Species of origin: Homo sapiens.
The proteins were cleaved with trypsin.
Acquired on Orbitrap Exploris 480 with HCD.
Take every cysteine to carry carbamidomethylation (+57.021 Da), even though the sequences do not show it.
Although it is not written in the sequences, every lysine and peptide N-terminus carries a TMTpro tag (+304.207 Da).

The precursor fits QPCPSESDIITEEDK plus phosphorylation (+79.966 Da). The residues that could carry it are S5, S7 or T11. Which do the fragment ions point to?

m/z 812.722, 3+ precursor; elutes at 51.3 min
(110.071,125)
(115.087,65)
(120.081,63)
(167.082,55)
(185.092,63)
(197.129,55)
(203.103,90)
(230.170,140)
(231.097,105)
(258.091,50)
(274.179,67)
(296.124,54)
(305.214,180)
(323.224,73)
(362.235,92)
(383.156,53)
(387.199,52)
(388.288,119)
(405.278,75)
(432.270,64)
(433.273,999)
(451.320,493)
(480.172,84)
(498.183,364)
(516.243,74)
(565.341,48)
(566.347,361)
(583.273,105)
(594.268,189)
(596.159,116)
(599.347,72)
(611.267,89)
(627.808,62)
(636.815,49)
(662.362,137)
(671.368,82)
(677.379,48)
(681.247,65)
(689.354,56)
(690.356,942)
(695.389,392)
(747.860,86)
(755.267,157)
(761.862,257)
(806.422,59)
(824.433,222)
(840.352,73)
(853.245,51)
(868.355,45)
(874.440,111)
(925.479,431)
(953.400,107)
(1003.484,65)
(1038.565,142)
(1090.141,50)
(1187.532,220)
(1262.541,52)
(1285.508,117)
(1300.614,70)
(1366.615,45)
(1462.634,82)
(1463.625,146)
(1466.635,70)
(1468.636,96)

S7 bears the modification, and the peptide is QPCPSES(+79.97)DIITEEDK. A modification at S7 accounts for b5 at 874.440 and b6 at 1003.484, whereas one at S5 does not. It is S7, and not T11, that fits y5 at 925.479, y6 at 1038.565 and b8 at 1285.508.

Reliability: very high, 98%
Assignments:
167.082 → internal-PS-H2O
185.092 → internal-PS
203.103 → internal-TE-CO
231.097 → internal-TE
258.091 → internal-PC
305.214 → tag ion
405.278 → a1
433.273 → b1
451.320 → y1
566.347 → y2
596.159 → internal-PSES(+79.97)D
662.362 → a3
677.379 → y3-H2O
690.356 → b3
695.389 → y3
806.422 → y4-H2O
824.433 → y4
874.440 → b5
925.479 → y5
1003.484 → b6
1038.565 → y6
1187.532 → b8-H3PO4
1285.508 → b8
1300.614 → b9-H3PO4